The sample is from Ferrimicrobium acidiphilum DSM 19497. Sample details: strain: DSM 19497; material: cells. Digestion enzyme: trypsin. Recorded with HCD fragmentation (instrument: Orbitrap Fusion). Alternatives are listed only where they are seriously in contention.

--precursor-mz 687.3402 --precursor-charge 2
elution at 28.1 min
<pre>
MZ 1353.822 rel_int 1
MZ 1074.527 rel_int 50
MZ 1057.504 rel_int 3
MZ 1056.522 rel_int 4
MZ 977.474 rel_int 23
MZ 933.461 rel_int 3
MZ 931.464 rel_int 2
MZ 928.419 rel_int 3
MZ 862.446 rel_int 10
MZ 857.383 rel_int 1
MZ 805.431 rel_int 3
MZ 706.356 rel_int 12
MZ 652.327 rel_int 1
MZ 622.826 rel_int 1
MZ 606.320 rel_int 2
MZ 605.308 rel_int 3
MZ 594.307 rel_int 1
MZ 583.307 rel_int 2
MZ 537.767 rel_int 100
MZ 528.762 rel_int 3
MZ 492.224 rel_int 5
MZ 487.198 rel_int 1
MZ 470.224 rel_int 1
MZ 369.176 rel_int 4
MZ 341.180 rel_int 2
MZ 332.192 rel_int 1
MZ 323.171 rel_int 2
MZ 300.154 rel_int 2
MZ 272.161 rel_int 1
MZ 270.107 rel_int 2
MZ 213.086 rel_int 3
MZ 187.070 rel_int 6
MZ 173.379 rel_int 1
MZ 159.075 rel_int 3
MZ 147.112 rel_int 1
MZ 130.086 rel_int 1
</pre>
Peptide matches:
1. DAIPN[+0.9840]GVTLC[+57.0215]NAK (0.99)
Theoretical neutral mass: 1372.6657 Da
Error: +0.1 ppm
Backbone bonds with an ion: 10 of 12
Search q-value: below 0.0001
Organism: Ferrimicrobium acidiphilum
Peak annotations:
130.086,y1-NH3
147.112,y1
159.075,a2
187.070,b2
213.086,internal-PN[+0.9840]
270.107,internal-PN[+0.9840]G
272.161,a3
300.154,b3
332.192,y3
369.176,internal-PN[+0.9840]GV
470.224,internal-PN[+0.9840]GVT
492.224,y4
528.762,y10-H2O++
537.767,y10++
583.307,internal-PN[+0.9840]GVTL
594.307,y11++
605.308,y5
706.356,y6
805.431,y7
862.446,y8
977.474,y9
1056.522,y10-H2O
1057.504,y10-NH3
1074.527,y10